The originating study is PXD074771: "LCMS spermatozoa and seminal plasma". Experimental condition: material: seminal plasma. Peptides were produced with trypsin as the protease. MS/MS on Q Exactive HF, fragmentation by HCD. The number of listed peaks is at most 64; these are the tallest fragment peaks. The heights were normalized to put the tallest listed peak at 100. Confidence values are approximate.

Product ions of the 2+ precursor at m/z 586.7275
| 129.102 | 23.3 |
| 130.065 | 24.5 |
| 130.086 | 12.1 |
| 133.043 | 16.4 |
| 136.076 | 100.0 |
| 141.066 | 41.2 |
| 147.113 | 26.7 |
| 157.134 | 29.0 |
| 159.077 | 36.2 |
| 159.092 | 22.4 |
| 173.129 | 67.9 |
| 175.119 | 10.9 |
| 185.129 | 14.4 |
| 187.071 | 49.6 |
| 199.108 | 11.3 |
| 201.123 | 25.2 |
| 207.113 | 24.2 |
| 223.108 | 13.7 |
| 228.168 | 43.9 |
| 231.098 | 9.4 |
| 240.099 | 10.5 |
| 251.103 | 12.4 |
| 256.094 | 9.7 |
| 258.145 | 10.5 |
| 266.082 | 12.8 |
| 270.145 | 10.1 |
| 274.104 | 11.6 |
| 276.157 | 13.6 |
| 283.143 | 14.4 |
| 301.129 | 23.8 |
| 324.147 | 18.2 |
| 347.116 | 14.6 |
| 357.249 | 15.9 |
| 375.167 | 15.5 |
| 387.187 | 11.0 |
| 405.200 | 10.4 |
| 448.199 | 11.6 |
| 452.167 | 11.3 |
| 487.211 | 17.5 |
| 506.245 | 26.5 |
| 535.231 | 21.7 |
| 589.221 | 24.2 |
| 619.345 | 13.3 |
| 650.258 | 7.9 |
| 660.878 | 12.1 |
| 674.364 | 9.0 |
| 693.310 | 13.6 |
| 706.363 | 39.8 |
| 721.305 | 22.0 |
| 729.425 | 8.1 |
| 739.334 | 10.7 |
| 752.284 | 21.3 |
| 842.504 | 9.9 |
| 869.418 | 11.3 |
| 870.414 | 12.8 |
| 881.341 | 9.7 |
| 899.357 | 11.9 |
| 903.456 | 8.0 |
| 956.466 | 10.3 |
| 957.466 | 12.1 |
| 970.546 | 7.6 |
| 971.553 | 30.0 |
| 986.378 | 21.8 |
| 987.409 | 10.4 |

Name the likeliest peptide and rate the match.
ADSFYHWC(+57.02)S, 0.99

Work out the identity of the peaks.
133.043 → C(cam) immonium
136.076 → Y immonium
159.077 → a2
159.092 → W immonium
187.071 → b2
256.094 → b3-H2O
266.082 → y2
274.104 → b3
448.199 → internal-FYH
452.167 → y3
487.211 → internal-YHW
535.231 → internal-SFYH
589.221 → y4
721.305 → b6
752.284 → y5
881.341 → y6-H2O
899.357 → y6
986.378 → y7

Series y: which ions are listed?
y2, y3, y4, y5, y6 and y7.